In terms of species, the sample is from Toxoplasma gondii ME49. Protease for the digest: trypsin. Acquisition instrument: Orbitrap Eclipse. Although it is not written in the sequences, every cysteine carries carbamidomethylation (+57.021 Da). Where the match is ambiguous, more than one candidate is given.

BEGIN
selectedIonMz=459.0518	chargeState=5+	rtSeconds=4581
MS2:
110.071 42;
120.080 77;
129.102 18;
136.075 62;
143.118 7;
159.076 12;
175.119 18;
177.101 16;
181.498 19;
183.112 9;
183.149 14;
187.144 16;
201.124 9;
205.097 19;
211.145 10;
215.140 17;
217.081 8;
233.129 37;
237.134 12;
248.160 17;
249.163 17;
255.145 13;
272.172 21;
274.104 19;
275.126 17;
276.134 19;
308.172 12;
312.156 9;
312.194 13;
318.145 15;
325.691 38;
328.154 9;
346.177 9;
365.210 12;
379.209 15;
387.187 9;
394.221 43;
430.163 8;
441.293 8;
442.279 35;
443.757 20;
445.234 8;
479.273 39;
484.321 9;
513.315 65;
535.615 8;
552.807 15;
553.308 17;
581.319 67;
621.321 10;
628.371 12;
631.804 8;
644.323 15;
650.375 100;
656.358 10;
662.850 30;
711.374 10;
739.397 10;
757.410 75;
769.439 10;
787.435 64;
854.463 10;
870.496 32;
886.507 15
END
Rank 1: TGDLKELLPYGFAVHHAGLPR - near certain, 99%
Modified residues: none
Monoisotopic mass: 2290.2222 Da
Share of listed intensity explained: 78%
Backbone bonds with an ion: 17 of 20
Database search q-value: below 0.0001
Neutral mass: 2290.223 Da
Order not fixed by the main ion series: T1-G2, K5-E6, G18-L19
Fragment assignments: 650.375 [y6+], 120.080 [imm F], 757.410 [b7+], 581.319 [y11++], 513.315 [y5+], 787.435 [y7+], 136.075 [imm Y], 394.221 [y7++], 110.071 [imm H], 479.273 [y9++], 325.691 [y6++], 442.279 [y4+], 870.496 [b8+], 662.850 [y12++], 272.172 [y2+], 443.757 [y8++], 274.104 [b3+], 276.134 [internal GFA], 205.097 [internal GF], 175.119 [y1+], 275.126 [internal HH], 553.308 [y10++ 13C], 177.101 [internal GF-CO], 886.507 [y8+], 318.145 [internal PYG], 552.807 [y10++], 379.209 [b7++], 644.323 [b6+], 183.149 [internal LP-CO], 255.145 [y2-NH3+], 237.134 [internal VH], 308.172 [internal AVH], 159.076 [b2+], 711.374 [y13++], 211.145 [internal LP], 739.397 [b7-H2O+], 387.187 [b4+], 445.234 [internal AVHH]